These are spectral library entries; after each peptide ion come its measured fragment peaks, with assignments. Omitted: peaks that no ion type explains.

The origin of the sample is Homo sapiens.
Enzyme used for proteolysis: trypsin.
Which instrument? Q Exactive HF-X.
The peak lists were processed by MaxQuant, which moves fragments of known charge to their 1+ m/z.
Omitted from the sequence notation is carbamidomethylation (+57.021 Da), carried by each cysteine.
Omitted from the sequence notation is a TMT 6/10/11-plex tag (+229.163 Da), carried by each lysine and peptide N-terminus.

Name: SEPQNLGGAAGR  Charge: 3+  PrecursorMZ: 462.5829
101.071	8	Q immonium
102.055	5	E immonium
112.087	12	R-NH3 immonium
158.092	28	y1-NH3
175.119	49	y1
186.087	9	int(GGA)
215.114	12	y2-NH3
228.134	3	int(LGG)
230.170	79	whole tag
232.141	7	y2
286.151	12	y3-NH3
289.207	4	a1
303.177	14	y3
317.202	15	b1
374.214	6	y4
418.249	16	a2
428.235	6	b2-H2O
446.245	95	b2
488.257	100	y6
543.300	10	b3
601.342	6	y7
643.361	9	a4
671.356	27	b4
715.385	13	y8
757.404	4	a5
785.399	10	b5
Certainty: almost certain